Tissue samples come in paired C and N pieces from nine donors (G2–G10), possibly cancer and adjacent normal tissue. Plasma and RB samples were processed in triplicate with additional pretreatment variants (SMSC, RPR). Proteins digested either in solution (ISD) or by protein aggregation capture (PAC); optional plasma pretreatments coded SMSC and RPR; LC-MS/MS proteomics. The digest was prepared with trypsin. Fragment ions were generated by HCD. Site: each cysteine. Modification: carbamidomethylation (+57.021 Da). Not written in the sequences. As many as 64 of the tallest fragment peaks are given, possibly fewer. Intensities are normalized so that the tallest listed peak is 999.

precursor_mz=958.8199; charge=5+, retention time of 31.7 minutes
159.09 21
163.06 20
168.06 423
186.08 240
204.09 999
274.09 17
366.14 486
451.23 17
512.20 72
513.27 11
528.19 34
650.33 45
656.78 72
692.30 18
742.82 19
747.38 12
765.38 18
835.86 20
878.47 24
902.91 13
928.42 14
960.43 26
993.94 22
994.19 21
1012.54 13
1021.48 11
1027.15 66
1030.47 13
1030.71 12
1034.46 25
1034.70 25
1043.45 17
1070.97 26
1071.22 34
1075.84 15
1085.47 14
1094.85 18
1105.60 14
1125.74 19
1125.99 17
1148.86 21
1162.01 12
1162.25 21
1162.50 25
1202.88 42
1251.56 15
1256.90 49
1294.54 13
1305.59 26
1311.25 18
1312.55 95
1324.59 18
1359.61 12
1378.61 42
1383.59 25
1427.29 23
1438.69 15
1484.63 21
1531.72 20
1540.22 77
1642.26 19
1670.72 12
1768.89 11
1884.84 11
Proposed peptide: AEIHGGSLINLTWTAPGDDYDHGTAHK, glycosylated (about 1914 Da of glycan, composition uncertain) [highly likely, 90%]
Precursor neutral mass: 4789.063 Da
Explained peaks:
m/z 159.09: immonium W
m/z 168.06: HexNAc-2H2O oxonium
m/z 186.08: HexNAc-H2O oxonium
m/z 204.09: HexNAc oxonium
m/z 274.09: NeuAc-H2O oxonium
m/z 366.14: HexHexNAc oxonium
m/z 451.23: b4
m/z 513.27: y5
m/z 528.19: Hex2HexNAc oxonium
m/z 650.33: y6
m/z 656.78: y12^2
m/z 692.30: y13^2
m/z 742.82: y14^2
m/z 765.38: b8
m/z 835.86: y15^2
m/z 878.47: b9
m/z 928.42: y8
m/z 1027.15: Y1^3
m/z 1043.45: y9
m/z 1094.85: Y2^3
m/z 1105.60: b11
m/z 1148.86: Y3^3
m/z 1202.88: Y4^3
m/z 1256.90: Y5^3
m/z 1294.54: y12-18
m/z 1312.55: y12
m/z 1383.59: y13
m/z 1438.69: Y0^2
m/z 1484.63: y14
m/z 1540.22: Y1^2
m/z 1670.72: y15
m/z 1884.84: y17